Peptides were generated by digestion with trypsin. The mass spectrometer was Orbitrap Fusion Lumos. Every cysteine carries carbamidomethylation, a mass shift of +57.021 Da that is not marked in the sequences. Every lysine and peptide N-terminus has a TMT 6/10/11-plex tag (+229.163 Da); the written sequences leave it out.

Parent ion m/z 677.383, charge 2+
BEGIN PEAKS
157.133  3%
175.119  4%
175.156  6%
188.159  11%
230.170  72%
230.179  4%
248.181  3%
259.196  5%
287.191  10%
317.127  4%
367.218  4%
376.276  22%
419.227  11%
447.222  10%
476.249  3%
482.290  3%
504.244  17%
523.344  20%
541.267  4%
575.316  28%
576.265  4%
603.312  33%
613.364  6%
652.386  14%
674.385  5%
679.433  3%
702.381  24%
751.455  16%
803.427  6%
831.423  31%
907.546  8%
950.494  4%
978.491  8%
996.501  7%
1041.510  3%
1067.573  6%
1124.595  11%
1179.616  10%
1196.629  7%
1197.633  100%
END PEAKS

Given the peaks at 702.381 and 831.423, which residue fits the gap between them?
A gap of 129.042 fits glutamate (E), residue mass 129.043.

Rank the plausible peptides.
GCGVVEFK [99%]

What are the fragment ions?
ion	m/z
y1	376.276
y2	523.344
y3	652.386
y4	751.455
y6	907.546
y7	1067.573
b1	287.191
b2	447.222
b3	504.244
b4	603.312
b5	702.381
b6	831.423
b7	978.491
a1	259.196
a2	419.227
a3	476.249
a4	575.316
a5	674.385
a6	803.427
a7	950.494
int(CGV)	317.127
intact tag	230.170